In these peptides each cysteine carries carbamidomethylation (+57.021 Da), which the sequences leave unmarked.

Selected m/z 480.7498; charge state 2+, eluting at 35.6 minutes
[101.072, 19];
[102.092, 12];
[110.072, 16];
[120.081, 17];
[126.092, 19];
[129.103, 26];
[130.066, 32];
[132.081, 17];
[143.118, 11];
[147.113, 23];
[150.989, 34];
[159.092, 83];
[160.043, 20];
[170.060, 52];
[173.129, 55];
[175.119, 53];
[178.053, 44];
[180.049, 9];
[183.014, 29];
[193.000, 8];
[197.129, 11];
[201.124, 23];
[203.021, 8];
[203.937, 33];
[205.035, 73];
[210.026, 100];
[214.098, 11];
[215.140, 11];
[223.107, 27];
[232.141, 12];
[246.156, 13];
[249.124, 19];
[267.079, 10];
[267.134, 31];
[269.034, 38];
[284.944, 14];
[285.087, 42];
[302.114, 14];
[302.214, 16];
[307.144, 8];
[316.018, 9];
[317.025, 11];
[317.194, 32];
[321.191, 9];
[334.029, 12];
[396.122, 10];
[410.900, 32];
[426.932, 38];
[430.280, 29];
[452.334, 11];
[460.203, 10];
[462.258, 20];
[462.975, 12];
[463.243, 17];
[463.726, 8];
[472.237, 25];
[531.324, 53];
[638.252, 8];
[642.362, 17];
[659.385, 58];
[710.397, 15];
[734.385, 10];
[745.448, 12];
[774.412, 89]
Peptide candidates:
#1 WDQTLAAR | very strong
Monoisotopic mass: 959.4825 Da
Intensity explained: 30%
Backbone bonds with an ion: 7 of 7
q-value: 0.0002
From protein: Protein polybromo-1 (PBRM1, Q86U86)
Position in protein: 1627-1634
Measured neutral mass: 959.485 Da
Peak labels:
101.072  imm Q
159.092  imm W
175.119  y1
246.156  y2
302.114  b2
317.194  y3
321.191  y6-H2O++
430.280  y4
472.237  parent-NH3++
531.324  y5
642.362  y6-NH3
659.385  y6
774.412  y7

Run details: The sample originates from Homo sapiens. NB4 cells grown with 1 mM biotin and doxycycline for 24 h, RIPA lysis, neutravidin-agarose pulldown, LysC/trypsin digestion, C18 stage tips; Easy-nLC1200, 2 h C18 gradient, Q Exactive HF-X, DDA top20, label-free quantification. Recorded for this sample: strain: NB4; material: cells; extract: neutravidin pulldown of biotinylated proteins; method: BioID, label-free DDA, Q Exactive HF-X. The digesting enzyme was trypsin. Which fragmentation method? HCD.